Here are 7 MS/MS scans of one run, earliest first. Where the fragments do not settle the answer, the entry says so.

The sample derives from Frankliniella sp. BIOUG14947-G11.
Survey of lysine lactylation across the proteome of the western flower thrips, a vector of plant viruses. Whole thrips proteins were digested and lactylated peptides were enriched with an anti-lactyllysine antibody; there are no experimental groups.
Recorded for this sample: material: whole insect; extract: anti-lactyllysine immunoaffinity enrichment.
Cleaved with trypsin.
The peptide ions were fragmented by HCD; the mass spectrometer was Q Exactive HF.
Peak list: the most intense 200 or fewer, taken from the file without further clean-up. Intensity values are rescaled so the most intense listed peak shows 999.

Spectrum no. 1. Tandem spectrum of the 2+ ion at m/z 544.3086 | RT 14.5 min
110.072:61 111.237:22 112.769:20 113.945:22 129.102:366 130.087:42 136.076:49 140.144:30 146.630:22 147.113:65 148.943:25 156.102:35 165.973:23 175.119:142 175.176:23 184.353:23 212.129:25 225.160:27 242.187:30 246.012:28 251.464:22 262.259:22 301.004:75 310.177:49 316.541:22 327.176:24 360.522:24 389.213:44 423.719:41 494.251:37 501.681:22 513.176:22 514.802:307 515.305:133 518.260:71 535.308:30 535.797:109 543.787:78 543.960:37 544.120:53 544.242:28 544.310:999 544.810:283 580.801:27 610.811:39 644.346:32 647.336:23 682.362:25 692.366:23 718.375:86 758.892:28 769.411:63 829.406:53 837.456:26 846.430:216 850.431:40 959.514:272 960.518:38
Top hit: KLQK[+72.0211]EVDR (prob. 0.90)
PTMs: lactylation on K4; Molecular formula: C46H82N14O16; Matched intensity: 53%
Annotation: y1 175.119, b2-NH3 225.160, b2 242.187, y3 389.213, y6 2+ 423.719, y4 518.260, precursor-H2O 2+ 535.308, precursor-NH3 2+ 535.797, precursor 2+ 544.310, precursor 2+ M+1 544.810, y5 718.375, y6-NH3 829.406, y6 846.430, y7 959.514, y7 M+1 960.518

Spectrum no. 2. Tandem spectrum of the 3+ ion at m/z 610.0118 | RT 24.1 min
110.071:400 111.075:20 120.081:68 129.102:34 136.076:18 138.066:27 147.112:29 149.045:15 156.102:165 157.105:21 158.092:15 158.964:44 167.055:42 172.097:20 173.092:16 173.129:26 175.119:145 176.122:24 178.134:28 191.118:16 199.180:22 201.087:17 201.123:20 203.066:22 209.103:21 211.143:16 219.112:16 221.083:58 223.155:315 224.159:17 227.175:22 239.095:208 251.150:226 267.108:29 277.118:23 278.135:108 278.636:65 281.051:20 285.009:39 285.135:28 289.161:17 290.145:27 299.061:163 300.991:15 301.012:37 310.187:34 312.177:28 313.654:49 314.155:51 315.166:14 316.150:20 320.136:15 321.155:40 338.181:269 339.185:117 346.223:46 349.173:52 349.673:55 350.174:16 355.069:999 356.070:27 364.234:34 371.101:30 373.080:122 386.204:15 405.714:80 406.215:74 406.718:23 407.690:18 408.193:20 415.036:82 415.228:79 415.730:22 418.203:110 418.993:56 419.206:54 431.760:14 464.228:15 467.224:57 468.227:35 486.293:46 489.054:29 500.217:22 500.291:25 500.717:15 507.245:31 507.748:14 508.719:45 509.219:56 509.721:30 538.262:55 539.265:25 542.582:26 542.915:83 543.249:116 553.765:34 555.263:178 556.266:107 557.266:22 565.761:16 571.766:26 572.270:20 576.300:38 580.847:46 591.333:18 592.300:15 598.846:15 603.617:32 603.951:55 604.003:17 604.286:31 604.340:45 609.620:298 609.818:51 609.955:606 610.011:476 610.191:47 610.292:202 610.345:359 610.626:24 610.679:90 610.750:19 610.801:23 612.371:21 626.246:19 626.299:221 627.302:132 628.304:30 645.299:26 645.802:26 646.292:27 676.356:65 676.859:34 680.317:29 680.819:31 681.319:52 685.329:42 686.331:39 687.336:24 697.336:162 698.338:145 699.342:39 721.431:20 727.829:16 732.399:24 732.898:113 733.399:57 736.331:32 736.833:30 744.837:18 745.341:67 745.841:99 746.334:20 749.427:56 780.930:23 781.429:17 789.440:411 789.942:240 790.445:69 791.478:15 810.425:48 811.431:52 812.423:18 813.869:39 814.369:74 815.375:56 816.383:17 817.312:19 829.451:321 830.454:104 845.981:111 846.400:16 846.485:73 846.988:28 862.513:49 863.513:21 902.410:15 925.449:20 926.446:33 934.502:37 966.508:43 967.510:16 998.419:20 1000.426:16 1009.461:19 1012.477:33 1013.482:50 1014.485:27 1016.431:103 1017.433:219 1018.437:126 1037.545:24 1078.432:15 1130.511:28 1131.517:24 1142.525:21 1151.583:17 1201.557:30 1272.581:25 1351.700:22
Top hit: HIIIK[+72.0211]NAHPQSQITR (prob. 0.90)
PTMs: lactylation on K5; Molecular formula: C80H134N26O23; Matched intensity: 32%; Source protein: Actin-interacting protein 1 (LOC113207814, A0A6J1SLX2); Protein positions: 563-577
Annotation: imm(H) 110.071, imm(H) M+1 111.075, y1-NH3 158.092, y1 175.119, y1 M+1 176.122, a2 223.155, a2 M+1 224.159, b2 251.150, b3-H2O 346.223, b3 364.234, int. K[+72.0211]NA 386.204, y7 2+ 415.228, y7 2+ M+1 415.730, b7 2+ 431.760, b8 2+ 500.291, y10 2+ 576.300, precursor-H2O 3+ 604.003, y5 604.340, precursor 3+ 610.011, precursor 3+ M+1 610.345, precursor 3+ M+2 610.679, y11 2+ 676.356, y11 2+ M+1 676.859, y6 732.399, y12 2+ 732.898, y12 2+ M+1 733.399, y13-NH3 2+ 780.930, y13-NH3 2+ M+1 781.429, y13 2+ 789.440, y13 2+ M+1 789.942, y13 2+ M+2 790.445, b6 791.478, y7-NH3 812.423, y7 829.451, y7 M+1 830.454, y14 2+ 845.981, y14 2+ M+1 846.485, y14 2+ M+2 846.988, b7 862.513, b7 M+1 863.513, y8 966.508, y8 M+1 967.510, y9 1037.545, y10 1151.583, y11 1351.700

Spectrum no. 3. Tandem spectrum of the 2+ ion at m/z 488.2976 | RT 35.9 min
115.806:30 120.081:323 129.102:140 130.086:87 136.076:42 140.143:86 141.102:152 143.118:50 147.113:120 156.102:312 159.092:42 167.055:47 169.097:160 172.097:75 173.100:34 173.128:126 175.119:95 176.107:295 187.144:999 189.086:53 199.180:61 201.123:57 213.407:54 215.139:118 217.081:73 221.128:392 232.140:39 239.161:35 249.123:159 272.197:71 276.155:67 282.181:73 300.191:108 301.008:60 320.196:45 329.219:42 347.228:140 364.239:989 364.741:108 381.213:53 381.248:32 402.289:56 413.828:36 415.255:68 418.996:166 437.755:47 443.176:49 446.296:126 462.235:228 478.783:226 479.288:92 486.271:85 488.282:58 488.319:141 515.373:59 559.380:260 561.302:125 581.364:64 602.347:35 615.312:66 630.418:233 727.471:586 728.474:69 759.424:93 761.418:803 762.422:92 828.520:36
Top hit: FTPALVK[+72.0211]K (prob. 0.90)
PTMs: lactylation on K7; Molecular formula: C47H78N10O12; Matched intensity: 40%
Annotation: imm(F) 120.081, y1-H2O 129.102, y1-NH3 130.086, y1 147.113, a2 221.128, b2 249.123, int. PAL 282.181, y2-H2O 329.219, y2 347.228, y6 2+ 364.239, y6 2+ M+1 364.741, int. PALV 381.248, y3 446.296, y4 559.380, int. PALVK[+72.0211] 581.364, y5 630.418, y6 727.471, y6 M+1 728.474, y7 828.520

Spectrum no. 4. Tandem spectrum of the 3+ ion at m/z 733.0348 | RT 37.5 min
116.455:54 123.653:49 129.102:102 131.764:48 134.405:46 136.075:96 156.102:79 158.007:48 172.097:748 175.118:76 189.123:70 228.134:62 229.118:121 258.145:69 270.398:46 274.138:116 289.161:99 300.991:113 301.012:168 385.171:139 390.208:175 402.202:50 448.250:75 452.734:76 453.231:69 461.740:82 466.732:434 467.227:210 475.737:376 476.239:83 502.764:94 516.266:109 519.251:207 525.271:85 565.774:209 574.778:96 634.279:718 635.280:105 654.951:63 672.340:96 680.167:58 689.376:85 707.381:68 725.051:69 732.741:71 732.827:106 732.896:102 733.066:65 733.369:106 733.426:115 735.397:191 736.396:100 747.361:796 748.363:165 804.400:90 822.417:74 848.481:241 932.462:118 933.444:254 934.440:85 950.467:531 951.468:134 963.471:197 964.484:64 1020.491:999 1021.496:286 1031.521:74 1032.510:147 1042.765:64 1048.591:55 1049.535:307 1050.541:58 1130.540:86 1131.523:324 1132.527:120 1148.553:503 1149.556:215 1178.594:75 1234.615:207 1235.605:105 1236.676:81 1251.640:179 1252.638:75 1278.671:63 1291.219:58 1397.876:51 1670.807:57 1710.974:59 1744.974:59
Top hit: QLQHSLNEVQ[+0.9840]GK[+86.0368]LDETNR as its M+1 isotope (prob. 0.85); alternatively QLQHSLNEVQGK[+86.0368]LDETNR as its M+2 isotope (prob. 0.05)
The 1 Da shift has two readings: isotope or deamidation.
PTMs: deamidation on Q10 and hydroxyisobutyrylation on K12; Molecular formula: C91H150N28O35; Matched intensity: 43%
Annotation, taking the likeliest candidate: y1 175.118, int. LN 228.134, int. EV 229.118, y2 289.161, y3 390.208, b8-H2O 2+ 466.732, b8-NH3 2+ 467.227, b8 2+ 475.737, b8 2+ M+1 476.239, b9-H2O 2+ 516.266, y4 519.251, b9 2+ 525.271, y9-NH3 2+ 565.774, y5 634.279, y5 M+1 635.280, b6-H2O 689.376, b6 707.381, y6 747.361, y6 M+1 748.363, b7-NH3 804.400, b8-H2O 932.462, b8-NH3 933.444, b8-NH3 M+1 934.440, b8 950.467, b8 M+1 951.468, b9-H2O 1031.521, b9-NH3 1032.510, b9 1049.535, b9 M+1 1050.541

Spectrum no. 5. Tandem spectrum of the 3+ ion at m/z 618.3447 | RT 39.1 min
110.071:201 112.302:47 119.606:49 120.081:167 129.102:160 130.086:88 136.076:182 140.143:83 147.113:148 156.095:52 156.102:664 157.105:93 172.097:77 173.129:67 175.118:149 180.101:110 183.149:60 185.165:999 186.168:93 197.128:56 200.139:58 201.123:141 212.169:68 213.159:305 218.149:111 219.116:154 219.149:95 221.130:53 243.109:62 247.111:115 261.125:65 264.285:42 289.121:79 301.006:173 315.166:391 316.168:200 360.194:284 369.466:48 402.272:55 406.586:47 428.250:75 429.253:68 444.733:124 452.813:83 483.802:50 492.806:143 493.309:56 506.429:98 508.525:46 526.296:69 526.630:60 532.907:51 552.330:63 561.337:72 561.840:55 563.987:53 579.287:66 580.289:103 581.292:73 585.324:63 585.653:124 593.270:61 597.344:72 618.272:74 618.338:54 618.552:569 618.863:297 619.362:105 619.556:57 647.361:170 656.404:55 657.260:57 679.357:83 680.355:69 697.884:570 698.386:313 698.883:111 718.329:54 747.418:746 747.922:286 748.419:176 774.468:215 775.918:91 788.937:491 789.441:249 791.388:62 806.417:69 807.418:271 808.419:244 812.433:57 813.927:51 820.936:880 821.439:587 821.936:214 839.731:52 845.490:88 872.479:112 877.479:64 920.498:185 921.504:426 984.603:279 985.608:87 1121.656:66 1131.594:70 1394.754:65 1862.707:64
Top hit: VIM[+15.9949]VTGDHPITAK[+72.0211]AIAK (prob. 0.80)
Annotation: imm(H) 110.071, y1-H2O 129.102, y1-NH3 130.086, y1 147.113, a2 185.165, a2 M+1 186.168, y2-H2O 200.139, y2-NH3 201.123, b2 213.159, y2 218.149, int. M[+15.9949]V-CO 219.116, int. M[+15.9949]V 247.111, int. IM[+15.9949] 261.125, b3 360.194, y4 402.272, y9-H2O 2+ 483.802, y9 2+ 492.806, y9 2+ M+1 493.309, y10-H2O 2+ 552.330, y10 2+ 561.337, y10 2+ M+1 561.840, y16 3+ 585.324, y16 3+ M+1 585.653, y12 2+ 647.361, y13 2+ 697.884, y13 2+ M+1 698.386, y13 2+ M+2 698.883, y14 2+ 747.418, y14 2+ M+1 747.922, y14 2+ M+2 748.419, y7 774.468, y15-CH4SO 2+ 788.937, y15-CH4SO 2+ M+1 789.441, y15 2+ 820.936, y15 2+ M+1 821.439, y15 2+ M+2 821.936, y16 2+ 877.479, y9 984.603, y9 M+1 985.608, y10 1121.656, y13 1394.754

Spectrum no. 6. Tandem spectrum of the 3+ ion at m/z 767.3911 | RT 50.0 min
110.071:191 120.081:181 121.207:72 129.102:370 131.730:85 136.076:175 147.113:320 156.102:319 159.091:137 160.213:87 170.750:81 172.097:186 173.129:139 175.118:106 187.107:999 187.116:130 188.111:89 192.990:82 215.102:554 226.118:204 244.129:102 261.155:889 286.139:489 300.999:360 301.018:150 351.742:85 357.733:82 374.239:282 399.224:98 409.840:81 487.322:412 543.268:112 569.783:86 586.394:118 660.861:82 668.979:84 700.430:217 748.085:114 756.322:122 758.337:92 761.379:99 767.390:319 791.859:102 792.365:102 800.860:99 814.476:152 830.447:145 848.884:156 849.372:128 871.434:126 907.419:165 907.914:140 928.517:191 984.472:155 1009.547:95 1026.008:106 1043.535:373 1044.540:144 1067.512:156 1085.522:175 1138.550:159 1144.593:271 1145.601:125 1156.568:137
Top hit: DVAIFHK[+58.0055]DTATDNNNVLINK (prob. 0.70)
Annotation: imm(H) 110.071, imm(F) 120.081, y1-H2O 129.102, y1 147.113, a2 187.107, a2 M+1 188.111, b2 215.102, y2-NH3 244.129, y2 261.155, b3 286.139, y3 374.239, b4 399.224, y4 487.322, b9 2+ 543.268, b10-H2O 2+ 569.783, y5 586.394, y6 700.430, precursor-H2O 3+ 761.379, precursor 3+ 767.390, b14-H2O 2+ 791.859, b14-H2O 2+ M+1 792.365, b14 2+ 800.860, y7 814.476, b15-H2O 2+ 848.884, b15-NH3 2+ 849.372, b16 2+ 907.419, b16 2+ M+1 907.914, y8 928.517, b8 984.472, y9 1043.535, y9 M+1 1044.540, b9-H2O 1067.512, b9 1085.522, b10-H2O 1138.550, y10 1144.593, y10 M+1 1145.601, b10 1156.568

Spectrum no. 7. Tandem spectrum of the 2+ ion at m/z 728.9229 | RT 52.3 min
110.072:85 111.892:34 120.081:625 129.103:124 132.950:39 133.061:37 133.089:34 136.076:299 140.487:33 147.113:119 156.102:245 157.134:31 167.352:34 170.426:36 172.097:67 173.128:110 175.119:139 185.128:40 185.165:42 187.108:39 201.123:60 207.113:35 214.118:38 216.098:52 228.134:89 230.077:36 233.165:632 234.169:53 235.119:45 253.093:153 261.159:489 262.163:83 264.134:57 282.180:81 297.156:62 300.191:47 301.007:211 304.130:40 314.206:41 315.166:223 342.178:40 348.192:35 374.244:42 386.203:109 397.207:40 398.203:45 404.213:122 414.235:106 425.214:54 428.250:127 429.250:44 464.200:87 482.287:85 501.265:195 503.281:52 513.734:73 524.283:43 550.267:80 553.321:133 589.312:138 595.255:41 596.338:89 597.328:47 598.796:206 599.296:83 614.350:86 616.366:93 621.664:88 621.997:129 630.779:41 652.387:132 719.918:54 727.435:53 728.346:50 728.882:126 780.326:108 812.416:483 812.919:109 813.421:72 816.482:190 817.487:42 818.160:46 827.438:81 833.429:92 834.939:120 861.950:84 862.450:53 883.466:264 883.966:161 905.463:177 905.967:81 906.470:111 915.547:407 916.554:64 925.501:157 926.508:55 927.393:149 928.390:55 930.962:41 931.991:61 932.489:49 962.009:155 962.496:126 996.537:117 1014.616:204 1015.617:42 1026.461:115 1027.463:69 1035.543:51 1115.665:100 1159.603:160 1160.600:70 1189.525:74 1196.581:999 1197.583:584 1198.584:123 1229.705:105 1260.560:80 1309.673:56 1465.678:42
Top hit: AGVNTVVK[+72.0211]LVEQK (prob. 0.40)
Annotation: y1-H2O 129.103, y1 147.113, b3 228.134, b4 342.178, y3-H2O 386.203, y3 404.213, b5-H2O 425.214, y4 503.281, b6-H2O 524.283, y5 616.366, precursor-H2O 2+ 719.918, y6 816.482, y6 M+1 817.487, y7 915.547, y7 M+1 916.554, y8 1014.616, y8 M+1 1015.617, y9 1115.665, y10 1229.705